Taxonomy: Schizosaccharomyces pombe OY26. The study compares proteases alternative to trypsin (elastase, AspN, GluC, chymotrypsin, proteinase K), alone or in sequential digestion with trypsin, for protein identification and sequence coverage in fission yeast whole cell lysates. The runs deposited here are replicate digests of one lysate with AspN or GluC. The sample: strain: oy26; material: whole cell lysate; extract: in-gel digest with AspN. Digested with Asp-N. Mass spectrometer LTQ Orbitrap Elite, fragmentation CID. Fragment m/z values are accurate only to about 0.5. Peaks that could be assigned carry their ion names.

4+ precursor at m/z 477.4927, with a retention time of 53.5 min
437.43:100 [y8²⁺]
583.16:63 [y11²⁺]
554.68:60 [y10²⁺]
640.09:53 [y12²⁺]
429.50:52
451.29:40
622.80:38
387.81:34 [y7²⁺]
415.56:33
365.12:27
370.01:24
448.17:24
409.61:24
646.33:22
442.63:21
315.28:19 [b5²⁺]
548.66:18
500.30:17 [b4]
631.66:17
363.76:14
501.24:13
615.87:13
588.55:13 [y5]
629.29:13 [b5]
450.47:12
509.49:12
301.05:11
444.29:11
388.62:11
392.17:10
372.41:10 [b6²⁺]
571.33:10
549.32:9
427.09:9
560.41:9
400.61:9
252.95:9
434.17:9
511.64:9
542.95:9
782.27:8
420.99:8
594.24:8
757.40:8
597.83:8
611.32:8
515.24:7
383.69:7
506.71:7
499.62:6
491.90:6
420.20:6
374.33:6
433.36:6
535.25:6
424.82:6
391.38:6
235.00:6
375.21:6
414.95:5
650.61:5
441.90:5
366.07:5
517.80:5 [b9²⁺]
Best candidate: DRNNENGYAVSVGRIRS
Estimated probability: 99%
Elemental formula: C77H127N29O28
Explained intensity: 36%
Protein: Aspartate-semialdehyde dehydrogenase (hom2, P78780)
Residues: 305-321
Taxon: Schizosaccharomyces pombe